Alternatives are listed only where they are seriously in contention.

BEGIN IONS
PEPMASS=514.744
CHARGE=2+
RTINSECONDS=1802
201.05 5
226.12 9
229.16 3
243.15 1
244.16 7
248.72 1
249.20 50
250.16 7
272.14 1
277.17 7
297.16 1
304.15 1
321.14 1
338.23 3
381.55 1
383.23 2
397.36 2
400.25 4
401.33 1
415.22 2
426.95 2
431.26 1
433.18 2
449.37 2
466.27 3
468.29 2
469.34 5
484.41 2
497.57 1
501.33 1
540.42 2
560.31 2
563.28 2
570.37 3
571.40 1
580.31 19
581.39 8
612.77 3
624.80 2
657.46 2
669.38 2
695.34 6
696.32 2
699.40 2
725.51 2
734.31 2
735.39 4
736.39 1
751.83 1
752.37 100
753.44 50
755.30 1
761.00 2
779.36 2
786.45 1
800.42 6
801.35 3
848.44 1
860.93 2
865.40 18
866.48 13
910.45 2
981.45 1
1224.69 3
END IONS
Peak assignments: a2 = 249.20; b2 = 277.17; y2 = 338.23; y3 = 466.27; y4 = 580.31; y4+i = 581.39; y5 = 695.34; y5+i = 696.32; y6-NH3 = 735.39; y6-NH3+i = 736.39; y6 = 752.37; y6+i = 753.44; y7 = 865.40
ID: YLGDNQYR (almost certain, 99%)
Modifications: none; Elemental formula: C45H65N13O15; Share of listed intensity explained: 67%; Backbone bonds with an ion: 6 of 7; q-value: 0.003; Stretches of unproven order: Y7-R8

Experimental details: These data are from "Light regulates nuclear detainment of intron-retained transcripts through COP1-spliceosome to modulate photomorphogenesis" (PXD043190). The sample was prepared from Arabidopsis thaliana. Recorded for this sample: genotype: DCS5 overexpression (YFP tag); treatment: immunoprecipitation bait DCS5 (YFP tag). Protein digestion was performed with trypsin. For these measurements the instrument was Orbitrap Fusion and fragmentation was done by HCD. Fragments were measured at unit resolution, so match them within 0.5 m/z.